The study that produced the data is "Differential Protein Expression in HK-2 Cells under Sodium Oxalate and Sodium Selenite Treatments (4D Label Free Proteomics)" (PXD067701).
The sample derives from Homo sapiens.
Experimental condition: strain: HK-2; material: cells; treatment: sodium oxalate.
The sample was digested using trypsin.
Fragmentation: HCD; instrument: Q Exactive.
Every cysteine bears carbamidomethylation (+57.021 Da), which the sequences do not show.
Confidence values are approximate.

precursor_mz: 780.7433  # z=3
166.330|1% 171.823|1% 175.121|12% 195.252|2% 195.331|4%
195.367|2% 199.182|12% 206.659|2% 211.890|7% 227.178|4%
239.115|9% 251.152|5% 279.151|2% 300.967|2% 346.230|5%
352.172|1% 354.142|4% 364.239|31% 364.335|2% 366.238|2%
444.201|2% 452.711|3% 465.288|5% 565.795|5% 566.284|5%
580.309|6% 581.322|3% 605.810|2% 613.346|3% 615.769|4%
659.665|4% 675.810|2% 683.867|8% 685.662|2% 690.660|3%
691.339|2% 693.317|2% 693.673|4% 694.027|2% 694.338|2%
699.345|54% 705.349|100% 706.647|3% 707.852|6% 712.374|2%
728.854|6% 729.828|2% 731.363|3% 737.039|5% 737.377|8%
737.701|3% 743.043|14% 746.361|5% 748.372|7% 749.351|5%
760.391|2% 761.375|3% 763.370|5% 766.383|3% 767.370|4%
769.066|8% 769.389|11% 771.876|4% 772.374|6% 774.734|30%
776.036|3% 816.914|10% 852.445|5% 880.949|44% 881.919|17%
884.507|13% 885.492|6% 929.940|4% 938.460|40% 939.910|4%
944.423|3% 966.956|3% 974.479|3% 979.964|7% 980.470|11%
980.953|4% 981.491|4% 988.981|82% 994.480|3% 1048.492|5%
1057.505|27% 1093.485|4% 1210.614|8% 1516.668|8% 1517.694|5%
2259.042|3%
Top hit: LLHTDGAHERPGGDATVTISHR
Est. probability: 99%
Molecular formula: C98H158N34O33
Precursor mass error: +15.0 ppm
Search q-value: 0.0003
Organism: Homo sapiens
Order not shown by the fragments: P11-D14, A15-V17, T18-H21
Assigned peaks: y1 = 175.12, a2 = 199.18, b2 = 227.18, int(HT) = 239.12, int(LH) = 251.15, b3-H2O = 346.23, int(HTD) = 354.14, b3 = 364.24, b4 = 465.29, b10^2 = 565.80, b5 = 580.31, y12^2 = 605.81, y5 = 613.35, y13^2 = 683.87, y20^3 = 705.35, b14^2 = 728.85, y21^3 = 743.04, y14^2 = 748.37, precursor-H2O^3 = 774.73, y15^2 = 816.91, y16^2 = 852.45, y17^2 = 880.95, y8 = 884.51, y18-NH3^2 = 929.94, y18^2 = 938.46, b9 = 974.48, y19-H2O^2 = 979.96, y19-NH3^2 = 980.47, y19^2 = 988.98, y20-H2O^2 = 1048.49, y20^2 = 1057.51, y12 = 1210.61